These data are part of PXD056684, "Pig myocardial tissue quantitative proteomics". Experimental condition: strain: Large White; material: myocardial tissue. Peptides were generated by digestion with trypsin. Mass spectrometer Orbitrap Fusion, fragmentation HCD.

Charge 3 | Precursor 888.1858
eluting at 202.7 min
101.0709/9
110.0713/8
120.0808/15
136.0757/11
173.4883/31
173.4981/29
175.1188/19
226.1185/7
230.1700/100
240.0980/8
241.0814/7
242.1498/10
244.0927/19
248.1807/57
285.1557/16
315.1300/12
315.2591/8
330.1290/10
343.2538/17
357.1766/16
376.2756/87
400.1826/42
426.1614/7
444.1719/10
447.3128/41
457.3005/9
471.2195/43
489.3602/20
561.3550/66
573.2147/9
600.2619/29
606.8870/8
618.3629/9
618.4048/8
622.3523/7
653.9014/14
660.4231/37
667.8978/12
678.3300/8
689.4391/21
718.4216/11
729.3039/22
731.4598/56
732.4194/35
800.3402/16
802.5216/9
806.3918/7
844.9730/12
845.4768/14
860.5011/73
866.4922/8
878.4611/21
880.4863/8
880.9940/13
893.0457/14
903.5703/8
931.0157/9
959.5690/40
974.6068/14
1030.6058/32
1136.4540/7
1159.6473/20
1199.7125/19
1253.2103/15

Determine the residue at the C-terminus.
K, lysine.

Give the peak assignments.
[(376.2756, "y1 +K(tmt)"), (489.3602, "y2 +I"), (618.4048, "y3 +E"), (689.4391, "y4 +A"), (802.5216, "y5 +I"), (903.5703, "y6 +T"), (974.6068, "y7 +A"), (1199.7125, "y9 +PQ"), (893.0457, "y12++ +K(tmt)VE"), (343.2538, "b1 +(tmt)-L"), (878.4611, "b5"), (618.3629, "b6++ +K(tmt)"), (667.8978, "b7++ +V"), (732.4194, "b8++ +E"), (844.9730, "b10++ +PQ"), (880.4863, "b11++ +A"), (931.0157, "b12++ +T"), (315.2591, "a1"), (622.3523, "a3"), (101.0709, "Imm-Q"), (120.0808, "Imm-F"), (230.1700, "whole tag"), (845.4768, "b10++ M+1"), (880.9940, "b11++ M+1")]

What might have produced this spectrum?
(tmt)-LC(cam)FLDK(tmt)VEPQATIAEIK(tmt)
Confidence: firm
Also possible: n/a

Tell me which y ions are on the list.
y1, y2, y3, y4, y5, y6, y7, y9 and y12.